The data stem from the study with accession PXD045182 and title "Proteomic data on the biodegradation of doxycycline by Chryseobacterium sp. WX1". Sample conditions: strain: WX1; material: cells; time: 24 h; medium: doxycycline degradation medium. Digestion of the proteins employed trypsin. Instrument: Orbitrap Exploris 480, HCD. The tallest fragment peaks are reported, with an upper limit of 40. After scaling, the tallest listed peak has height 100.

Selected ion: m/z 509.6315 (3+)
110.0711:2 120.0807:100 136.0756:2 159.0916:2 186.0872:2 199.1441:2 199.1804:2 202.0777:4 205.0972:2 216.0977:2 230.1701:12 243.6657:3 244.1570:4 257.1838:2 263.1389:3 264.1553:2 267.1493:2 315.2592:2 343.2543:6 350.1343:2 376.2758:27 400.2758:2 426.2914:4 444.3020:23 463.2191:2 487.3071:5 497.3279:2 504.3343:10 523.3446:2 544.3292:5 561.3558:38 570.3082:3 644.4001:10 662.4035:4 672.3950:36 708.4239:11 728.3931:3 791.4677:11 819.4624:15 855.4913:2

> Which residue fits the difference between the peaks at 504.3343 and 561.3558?
The step is 57.0215; glycine (G) has residue mass 57.0215 and matches it.

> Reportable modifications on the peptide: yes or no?
Yes, it has a TMT 6/10/11-plex tag on the N-terminus and a TMT 6/10/11-plex tag on K9.

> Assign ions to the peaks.
120.0807  F immonium
561.3558  y3
672.3950  b4
376.2758  y1
444.3020  b2
819.4624  b5
230.1701  intact tag
791.4677  a5
708.4239  y4
644.4001  a4
504.3343  y2
343.2543  b1
544.3292  y3-NH3
487.3071  y2-NH3
426.2914  b2-H2O
244.1570  y2-NH3++
315.2592  a1
855.4913  y5
523.3446  b3-H2O
186.0872  int GQ
205.0972  int FG

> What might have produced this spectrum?
(+229.16)-LTPMFFGQK(+229.16), near certain, 99%

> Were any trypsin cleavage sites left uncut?
None were missed.